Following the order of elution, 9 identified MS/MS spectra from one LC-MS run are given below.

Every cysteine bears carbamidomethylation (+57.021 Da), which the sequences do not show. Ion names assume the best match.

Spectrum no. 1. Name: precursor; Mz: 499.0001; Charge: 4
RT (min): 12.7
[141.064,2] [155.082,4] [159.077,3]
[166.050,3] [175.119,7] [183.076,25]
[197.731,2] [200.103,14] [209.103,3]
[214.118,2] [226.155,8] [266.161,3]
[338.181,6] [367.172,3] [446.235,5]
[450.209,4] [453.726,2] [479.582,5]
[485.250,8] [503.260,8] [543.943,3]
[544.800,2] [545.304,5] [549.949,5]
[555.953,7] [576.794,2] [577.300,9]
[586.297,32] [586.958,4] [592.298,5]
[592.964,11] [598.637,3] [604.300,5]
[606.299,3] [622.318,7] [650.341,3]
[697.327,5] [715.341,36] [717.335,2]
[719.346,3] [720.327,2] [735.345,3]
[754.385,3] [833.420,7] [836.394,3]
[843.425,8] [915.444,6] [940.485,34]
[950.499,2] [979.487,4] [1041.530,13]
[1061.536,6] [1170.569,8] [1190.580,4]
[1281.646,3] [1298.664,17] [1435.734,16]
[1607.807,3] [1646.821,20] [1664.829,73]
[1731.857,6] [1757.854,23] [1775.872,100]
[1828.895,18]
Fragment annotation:
175.119: y1 +R
338.181: y2 +Y
485.250: y3 +F
586.297: y4 +T
715.341: y5 +E
843.425: y6 +K
940.485: y7 +P
1041.530: y8 +T
1170.569: y9 +E
1298.664: y10 +K
1435.734: y11 +H
1607.807: y13 +TA
1664.829: y14 +G
697.327: y5-H2O
576.794: y9-H2O++
1281.646: y10-NH3
1646.821: y14-H2O
1775.872: y15-NH3
183.076: b2-H2O
141.064: internal GT-H2O
159.077: internal GT
200.103: internal AQ
209.103: internal AH
226.155: internal PK
266.161: internal HK
367.172: internal GTAH
ID: [Acetyl]-SAQGTAHKETPKETFYR
How sure: 99%

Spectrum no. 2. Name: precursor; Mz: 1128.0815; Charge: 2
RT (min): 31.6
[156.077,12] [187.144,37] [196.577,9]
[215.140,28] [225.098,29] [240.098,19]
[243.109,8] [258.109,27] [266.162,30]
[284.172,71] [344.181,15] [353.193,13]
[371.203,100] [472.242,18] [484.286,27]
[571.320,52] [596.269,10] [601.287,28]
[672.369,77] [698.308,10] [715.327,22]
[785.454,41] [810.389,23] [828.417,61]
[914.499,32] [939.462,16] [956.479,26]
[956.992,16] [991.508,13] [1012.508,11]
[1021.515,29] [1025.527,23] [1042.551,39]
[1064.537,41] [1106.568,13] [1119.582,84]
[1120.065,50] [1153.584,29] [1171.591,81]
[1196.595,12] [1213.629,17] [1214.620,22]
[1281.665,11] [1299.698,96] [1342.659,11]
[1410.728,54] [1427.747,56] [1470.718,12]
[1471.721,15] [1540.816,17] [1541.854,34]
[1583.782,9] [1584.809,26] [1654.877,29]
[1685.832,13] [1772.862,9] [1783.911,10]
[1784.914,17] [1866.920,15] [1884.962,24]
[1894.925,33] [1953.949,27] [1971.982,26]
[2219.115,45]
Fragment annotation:
284.172: y2 +HK
371.203: y3 +S
484.286: y4 +L
571.320: y5 +S
672.369: y6 +T
785.454: y7 +I
914.499: y8 +E
1042.551: y9 +Q
1171.591: y10 +E
1299.698: y11 +K
1427.747: y12 +Q
1540.816: y13 +L
1654.877: y14 +N
1783.911: y15 +E
215.140: b2 +TL
344.181: b3 +E
472.242: b4 +Q
601.287: b5 +E
715.327: b6 +N
828.417: b7 +L
956.479: b8 +Q
1213.629: b10 +KE
1470.718: b12 +QE
1583.782: b13 +I
1884.962: b16 +TSL
1971.982: b17 +S
266.162: y2-H2O
353.193: y3-H2O
1025.527: y9-NH3
1153.584: y10-H2O
1281.665: y11-H2O
1410.728: y12-NH3
1894.925: y16-NH3
1012.508: y17-NH3++
698.308: b6-NH3
810.389: b7-H2O
1196.595: b10-NH3
1866.920: b16-H2O
1953.949: b17-H2O
187.144: a2
1119.582: p-NH3++
225.098: internal SH
240.098: internal EQ-H2O
258.109: internal EQ
1471.721: b12 isotope
1784.914: y15 isotope
ID: TLEQENLQKEQEITSLSHK
How sure: 99%

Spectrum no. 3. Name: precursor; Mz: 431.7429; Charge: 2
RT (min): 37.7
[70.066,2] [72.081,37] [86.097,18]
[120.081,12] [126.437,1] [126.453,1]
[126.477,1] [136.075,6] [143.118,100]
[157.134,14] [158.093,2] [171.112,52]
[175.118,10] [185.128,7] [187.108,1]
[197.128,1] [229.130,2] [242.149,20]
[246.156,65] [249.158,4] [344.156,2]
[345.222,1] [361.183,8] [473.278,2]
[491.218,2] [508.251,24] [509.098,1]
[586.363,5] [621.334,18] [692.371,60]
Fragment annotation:
175.118: y1 +R
246.156: y2 +A
361.183: y3 +D
508.251: y4 +F
621.334: y5 +L
692.371: y6 +A
171.112: b2 +AV
242.149: b3 +A
158.093: y1-NH3
229.130: y2-NH3
344.156: y3-NH3
143.118: a2
157.134: internal AL-CO
185.128: internal AL
72.081: Imm-V
86.097: Imm-L/I
120.081: Imm-F
ID: AVALFDAR
How sure: 99%

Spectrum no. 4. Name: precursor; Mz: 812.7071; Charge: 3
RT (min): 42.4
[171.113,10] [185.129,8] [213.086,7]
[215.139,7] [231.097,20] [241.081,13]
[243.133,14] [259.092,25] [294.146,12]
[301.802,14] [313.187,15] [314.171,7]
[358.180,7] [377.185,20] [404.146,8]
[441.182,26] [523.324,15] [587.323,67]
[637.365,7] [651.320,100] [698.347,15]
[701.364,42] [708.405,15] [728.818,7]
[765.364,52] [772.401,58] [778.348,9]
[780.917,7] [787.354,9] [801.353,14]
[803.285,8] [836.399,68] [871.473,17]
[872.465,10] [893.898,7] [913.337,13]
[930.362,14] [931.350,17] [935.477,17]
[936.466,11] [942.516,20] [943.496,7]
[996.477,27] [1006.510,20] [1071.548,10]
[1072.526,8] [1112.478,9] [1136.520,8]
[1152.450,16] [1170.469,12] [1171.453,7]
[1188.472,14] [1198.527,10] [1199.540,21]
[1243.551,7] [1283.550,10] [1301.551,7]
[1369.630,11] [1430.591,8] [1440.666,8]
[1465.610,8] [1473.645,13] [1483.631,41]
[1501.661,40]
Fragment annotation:
294.146: y2 +M[Oxidation]K
441.182: y3 +M[Oxidation]
651.320: y5 +PI
765.364: y6 +N
836.399: y7 +A
935.477: y8 +V
1006.510: y9 +A
259.092: b2 +EE
803.285: b6
931.350: b7 +Q
1188.472: b9 +KE
1301.551: b10 +L
1430.591: b11 +E
1501.661: b12 +A
377.185: y3-CH4SO
587.323: y5-CH4SO
701.364: y6-CH4SO
772.401: y7-CH4SO
871.473: y8-CH4SO
1071.548: y10-CH4SO
241.081: b2-H2O
404.146: b3-H2O
913.337: b7-H2O
1170.469: b9-H2O
1171.453: b9-NH3
1283.550: b10-H2O
1483.631: b12-H2O
1136.520: b19-H2O++
231.097: a2
1473.645: a12
171.113: internal AV
215.139: internal EL-CO
243.133: internal EL
314.171: internal LEA
358.180: internal PIM[Oxidation]
ID: EEYEDHQKELEAVANPIM[Oxidation]M[Oxidation]K
How sure: 99%

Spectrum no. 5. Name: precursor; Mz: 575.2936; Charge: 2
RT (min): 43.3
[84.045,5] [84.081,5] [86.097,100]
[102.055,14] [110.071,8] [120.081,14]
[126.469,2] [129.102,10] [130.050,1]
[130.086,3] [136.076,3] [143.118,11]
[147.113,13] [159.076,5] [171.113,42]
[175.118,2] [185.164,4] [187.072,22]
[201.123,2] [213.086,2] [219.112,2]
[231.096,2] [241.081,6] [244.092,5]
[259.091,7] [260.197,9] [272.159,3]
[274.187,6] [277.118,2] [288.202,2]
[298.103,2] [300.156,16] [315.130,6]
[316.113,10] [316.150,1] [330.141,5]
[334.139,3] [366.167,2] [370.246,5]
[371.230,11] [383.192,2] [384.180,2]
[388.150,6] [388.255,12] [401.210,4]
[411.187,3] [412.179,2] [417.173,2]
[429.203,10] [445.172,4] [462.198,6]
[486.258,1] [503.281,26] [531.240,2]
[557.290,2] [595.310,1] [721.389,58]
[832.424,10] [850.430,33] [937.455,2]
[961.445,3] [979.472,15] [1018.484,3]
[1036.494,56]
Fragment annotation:
147.113: y1 +K
260.197: y2 +L
388.255: y3 +Q
503.281: y4 +D
721.389: y6 +FA
850.430: y7 +E
979.472: y8 +E
1036.494: y9 +G
171.113: b2 +LG
300.156: b3 +E
429.203: b4 +E
129.102: y1-H2O
130.086: y1-NH3
370.246: y3-H2O
371.230: y3-NH3
486.258: y4-NH3
557.290: y5-NH3
832.424: y7-H2O
1018.484: y9-H2O
411.187: b4-H2O
143.118: a2
272.159: a3
159.076: internal GE-CO
187.072: internal GE
219.112: internal FA
231.096: internal EE-CO
241.081: internal EE-H2O
244.092: internal DQ
259.091: internal EE
277.118: internal EF
298.103: internal GEE-H2O
315.130: internal ADQ
316.113: internal GEE
334.139: internal FAD
462.198: internal FADQ
84.045: Imm-E-H2O
84.081: Imm-K-NH3
86.097: Imm-L/I
102.055: Imm-E
120.081: Imm-F
ID: LGEEFADQLK
How sure: 99%

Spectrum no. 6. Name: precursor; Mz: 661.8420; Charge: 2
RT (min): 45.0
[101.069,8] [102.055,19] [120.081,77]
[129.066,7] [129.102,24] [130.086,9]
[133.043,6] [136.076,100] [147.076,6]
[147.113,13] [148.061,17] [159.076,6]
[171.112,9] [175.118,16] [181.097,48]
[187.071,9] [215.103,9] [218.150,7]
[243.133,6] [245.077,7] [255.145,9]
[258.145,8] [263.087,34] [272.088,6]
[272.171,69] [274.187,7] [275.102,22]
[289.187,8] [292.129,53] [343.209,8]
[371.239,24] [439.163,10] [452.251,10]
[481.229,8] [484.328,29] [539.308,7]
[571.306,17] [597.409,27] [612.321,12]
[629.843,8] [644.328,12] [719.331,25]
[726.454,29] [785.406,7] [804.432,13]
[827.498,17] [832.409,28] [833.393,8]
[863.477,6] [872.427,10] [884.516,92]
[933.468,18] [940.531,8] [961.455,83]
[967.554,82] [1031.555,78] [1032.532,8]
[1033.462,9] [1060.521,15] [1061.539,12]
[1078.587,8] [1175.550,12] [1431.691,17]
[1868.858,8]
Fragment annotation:
175.118: y1 +R
272.171: y2 +P
371.239: y3 +V
484.328: y4 +L
597.409: y5 +I
726.454: y6 +E
827.498: y7 +T
884.516: y8 +G
1031.555: y9 +M[Oxidation]
292.129: b2 +YQ
439.163: b3 +M[Oxidation]
255.145: y2-NH3
967.554: y9-CH4SO
571.306: y10-H2O++
275.102: b2-NH3
629.843: p-CH4SO++
159.076: internal GT
243.133: internal EI
102.055: Imm-E
136.076: Imm-Y
ID: YQM[Oxidation]GTEILVPR
How sure: 99%

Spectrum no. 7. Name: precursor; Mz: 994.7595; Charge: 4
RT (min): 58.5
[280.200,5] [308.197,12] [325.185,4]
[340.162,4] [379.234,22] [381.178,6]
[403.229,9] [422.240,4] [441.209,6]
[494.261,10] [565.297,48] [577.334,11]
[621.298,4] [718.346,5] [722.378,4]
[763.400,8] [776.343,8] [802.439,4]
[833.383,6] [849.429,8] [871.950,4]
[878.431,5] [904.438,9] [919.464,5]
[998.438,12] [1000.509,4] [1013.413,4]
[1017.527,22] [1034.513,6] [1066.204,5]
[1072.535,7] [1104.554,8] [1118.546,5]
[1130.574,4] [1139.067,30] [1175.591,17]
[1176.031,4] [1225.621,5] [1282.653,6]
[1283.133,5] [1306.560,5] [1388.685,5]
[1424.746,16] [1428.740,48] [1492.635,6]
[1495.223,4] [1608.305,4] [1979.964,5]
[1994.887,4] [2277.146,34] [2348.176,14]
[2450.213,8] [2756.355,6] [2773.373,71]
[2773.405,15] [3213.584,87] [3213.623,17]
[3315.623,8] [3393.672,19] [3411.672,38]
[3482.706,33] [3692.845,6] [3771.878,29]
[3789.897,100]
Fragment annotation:
403.229: y3 +LDR
776.343: y6 +EED
904.438: y7 +K
1017.527: y8 +I
1104.554: y9 +S
1175.591: y10 +A
1428.740: y13 +PGV
878.431: y16++ +AQQ
1979.964: y18 +SH
2277.146: y21 +PIS
1139.067: y21++
2348.176: y22 +A
2773.405: y26
3213.623: y30
3411.672: y32 +PT
3482.706: y33 +A
3692.845: y35 +PI
3789.897: y36 +P
381.178: b4
494.261: b5 +I
565.297: b6 +A
763.400: b8 +PT
1000.509: y8-NH3
1130.574: y21-NH3++
2756.355: y26-NH3
3393.672: y32-H2O
3771.878: y36-H2O
1282.653: b13-H2O
308.197: internal PPI
325.185: internal PLN
340.162: internal PQN
379.234: internal PPIA
441.209: internal TPQN
577.334: internal PPIAPT
ID: ADPPIAPTPQNTPLNTAPISSHAQQPGVASIKEEDLDR
How sure: 90%

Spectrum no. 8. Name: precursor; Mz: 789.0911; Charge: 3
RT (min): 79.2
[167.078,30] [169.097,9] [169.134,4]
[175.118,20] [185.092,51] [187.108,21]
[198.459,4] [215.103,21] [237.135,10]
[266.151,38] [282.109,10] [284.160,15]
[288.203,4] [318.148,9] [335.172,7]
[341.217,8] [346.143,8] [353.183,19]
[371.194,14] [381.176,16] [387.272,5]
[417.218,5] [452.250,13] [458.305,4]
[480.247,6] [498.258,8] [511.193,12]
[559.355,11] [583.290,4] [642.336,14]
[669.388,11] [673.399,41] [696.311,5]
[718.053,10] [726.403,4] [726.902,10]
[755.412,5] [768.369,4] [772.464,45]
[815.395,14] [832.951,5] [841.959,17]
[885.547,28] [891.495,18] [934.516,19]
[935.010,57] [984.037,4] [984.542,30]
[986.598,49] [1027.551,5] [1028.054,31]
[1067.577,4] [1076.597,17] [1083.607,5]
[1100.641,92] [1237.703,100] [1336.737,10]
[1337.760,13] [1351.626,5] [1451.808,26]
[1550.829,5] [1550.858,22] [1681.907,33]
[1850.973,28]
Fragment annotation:
175.118: y1 +R
288.203: y2 +I
387.272: y3 +V
458.305: y4 +A
559.355: y5 +T
673.399: y6 +N
772.464: y7 +V
885.547: y8 +L
986.598: y9 +T
1100.641: y10 +N
1237.703: y11 +H
1451.808: y13 +DV
726.403: y13++
1550.858: y14 +V
1681.907: y15 +M
934.516: y17++ +SV
984.037: y18++ +V
1027.551: y19++ +S
215.103: b2 +VD
498.258: b5 +PSV
815.395: b8 +SVM
1083.607: y10-NH3
832.951: y15-NH3++
1850.973: y17-NH3
1067.577: y20-NH3++
381.176: b4-H2O
480.247: b5-H2O
187.108: a2
284.160: a3
185.092: internal PS
237.135: internal VH
318.148: internal SVM
346.143: internal MVD
371.194: internal PSVS
417.218: internal VSVM
ID: VDPSVSVMVDVHNTLVNTAVIR
How sure: 99%

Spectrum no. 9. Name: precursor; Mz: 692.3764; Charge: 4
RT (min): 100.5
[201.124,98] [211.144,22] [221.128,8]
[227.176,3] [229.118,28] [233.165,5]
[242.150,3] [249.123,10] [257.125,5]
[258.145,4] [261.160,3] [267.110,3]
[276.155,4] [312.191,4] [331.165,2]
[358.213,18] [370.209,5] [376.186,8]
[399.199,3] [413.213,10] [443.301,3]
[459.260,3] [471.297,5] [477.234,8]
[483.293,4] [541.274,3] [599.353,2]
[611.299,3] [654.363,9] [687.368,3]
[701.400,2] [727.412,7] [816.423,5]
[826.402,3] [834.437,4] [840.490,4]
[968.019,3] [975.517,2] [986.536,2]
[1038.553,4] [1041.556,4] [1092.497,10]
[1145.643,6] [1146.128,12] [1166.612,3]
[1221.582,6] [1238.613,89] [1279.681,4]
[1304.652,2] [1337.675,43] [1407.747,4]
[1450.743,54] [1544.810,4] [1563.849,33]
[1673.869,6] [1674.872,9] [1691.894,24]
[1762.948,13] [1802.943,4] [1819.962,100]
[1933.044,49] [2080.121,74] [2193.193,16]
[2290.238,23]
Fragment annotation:
276.155: y2 +EK
413.213: y3 +H
541.274: y4 +Q
654.363: y5 +I
1238.613: y10
1337.675: y11 +V
1450.743: y12 +L
1563.849: y13 +L
1691.894: y14 +Q
1762.948: y15 +A
1819.962: y16 +G
1933.044: y17 +L
2080.121: y18 +F
2193.193: y19 +L
2290.238: y20 +P
1145.643: y20++
229.118: b2 +DI
376.186: b3 +F
477.234: b4 +T
687.368: b6 +PL
834.437: b7 +F
258.145: y2-H2O
1221.582: y10-NH3
611.299: y10-NH3++
1673.869: y14-H2O
1674.872: y14-NH3
1802.943: y16-NH3
816.423: b7-H2O
986.536: b9-H2O
201.124: a2
211.144: internal PL
221.128: internal FT-CO
227.176: internal LL
233.165: internal IF-CO
242.150: internal QL
249.123: internal FT
257.125: internal GAQ
261.160: internal IF
267.110: internal HE
312.191: internal TPL
358.213: internal PLF
370.209: internal LGAQ
459.260: internal IFTP
471.297: internal PLFL
599.353: internal PLFLGA
ID: DIFTPLFLGAQLLVPSREDIQHEK
How sure: 99%

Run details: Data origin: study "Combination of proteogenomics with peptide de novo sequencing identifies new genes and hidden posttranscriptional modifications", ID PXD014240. The sample originates from Sordaria macrospora. Proteins were proteolysed with trypsin.